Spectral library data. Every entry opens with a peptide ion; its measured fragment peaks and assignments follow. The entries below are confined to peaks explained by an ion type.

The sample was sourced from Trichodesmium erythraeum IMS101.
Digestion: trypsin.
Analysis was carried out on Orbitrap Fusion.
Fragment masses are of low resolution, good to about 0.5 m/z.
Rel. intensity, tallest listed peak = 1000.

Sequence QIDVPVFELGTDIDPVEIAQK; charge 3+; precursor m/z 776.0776
214.17 : 272 (a_2)
225.14 : 149 (b_2-NH3)
258.14 : 134 (y_2-NH3)
339.16 : 221 (b_3-H2O)
340.11 : 302 (b_3-NH3)
346.17 : 354 (y_3)
357.21 : 258 (b_3)
428.20 : 123 (a_4)
438.19 : 262 (b_4-H2O)
456.22 : 218 (b_4)
459.28 : 303 (y_4)
460.30 : 125 (y_4+i)
553.32 : 134 (b_5)
588.31 : 219 (y_5)
634.34 : 196 (b_6-H2O or y_12-H2O²⁺)
652.32 : 236 (b_6)
687.36 : 147 (y_6)
714.38 : 121 (b_13²⁺)
782.41 : 129 (b_7-NH3)
784.42 : 1000 (y_7)
785.41 : 607 (y_7+i)
899.44 : 422 (y_8)
910.49 : 124 (b_8-H2O)
928.46 : 260 (b_8)
1012.53 : 180 (y_9)
Estimated probability: 99%

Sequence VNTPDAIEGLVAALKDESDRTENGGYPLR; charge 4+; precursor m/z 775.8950
136.07 : 373 (Imm-Y)
197.11 : 377 (b_2-NH3)
214.13 : 539 (b_2)
581.24 : 289 (b_6-NH3)
697.82 : 401 (y_19³⁺)
747.25 : 347 (b_15²⁺ or y_13²⁺)
797.59 : 550 (y_22³⁺)
805.34 : 430 (y_14²⁺)
868.89 : 473 (y_15²⁺ or b_17²⁺)
905.39 : 345 (y_8)
925.45 : 443 (y_16²⁺)
929.70 : 441 (y_26³⁺)
996.47 : 759 (y_18²⁺)
1046.52 : 1000 (y_19²⁺)
1131.51 : 786 (y_21²⁺)
1196.05 : 835 (y_22²⁺)
Estimated probability: 99%